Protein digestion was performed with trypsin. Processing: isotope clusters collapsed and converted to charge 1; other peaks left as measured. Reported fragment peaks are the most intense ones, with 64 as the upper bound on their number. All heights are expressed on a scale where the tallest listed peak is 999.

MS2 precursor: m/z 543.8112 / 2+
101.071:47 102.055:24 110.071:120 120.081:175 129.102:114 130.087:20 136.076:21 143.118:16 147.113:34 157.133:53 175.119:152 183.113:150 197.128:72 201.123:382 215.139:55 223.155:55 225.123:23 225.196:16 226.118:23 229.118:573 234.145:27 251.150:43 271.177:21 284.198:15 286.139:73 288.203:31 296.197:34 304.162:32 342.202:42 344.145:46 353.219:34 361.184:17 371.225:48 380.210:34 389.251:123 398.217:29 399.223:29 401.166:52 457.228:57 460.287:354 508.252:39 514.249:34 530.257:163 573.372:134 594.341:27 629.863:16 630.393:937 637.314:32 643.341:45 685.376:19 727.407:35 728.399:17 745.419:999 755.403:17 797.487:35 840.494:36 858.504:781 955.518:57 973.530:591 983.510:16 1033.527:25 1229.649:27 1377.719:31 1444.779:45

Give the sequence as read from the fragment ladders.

The precursor ion at m/z 543.8112 carries charge 2+, so its neutral mass is 1085.608 Da.

y ions: C-terminus first, starting mass water plus a proton (19.018):
y1 175.119: +156.101 = R
y2 288.203: +113.084 = L/I
y3 389.251: +101.048 = T
y4 460.287: +71.036 = A
y5 573.372: +113.085 = L/I
y6 630.393: +57.021 = G
y7 745.419: +115.026 = D
y8 858.504: +113.085 = L/I
y9 973.530: +115.026 = D
From the final y ion to the whole peptide (MH+): 113.09 = L/I

Start at 1.007 (a proton) and follow the b series from the N-terminus:
b2 229.118: +228.111 = a gap (could be D + L/I, or E + V, or M + P, in either order)
b3 342.202: +113.084 = L/I
b4 457.228: +115.026 = D
b5 514.249: +57.021 = G

Matched peptide: LDLDGLATLR. Calculated mass: 1085.608 Da. The steps do not tell L from I, so the letters chosen there are not shown by the ladders.

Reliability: 99%
Fragment annotation:
745.419 y_7
630.393 y_6
858.504 y_8
973.530 y_9
229.118 b_2
201.123 a_2
460.287 y_4
175.119 y_1
573.372 y_5
389.251 y_3
286.139 internal LDG
197.128 internal TL-18
955.518 y_9-18
457.228 b_4
215.139 internal TL
401.166 internal DLDG
344.145 internal DLD
342.202 b_3
840.494 y_8-18
727.407 y_7-18
514.249 b_5
288.203 y_2
399.223 internal LDGL
271.177 y_2-17
728.399 y_7-17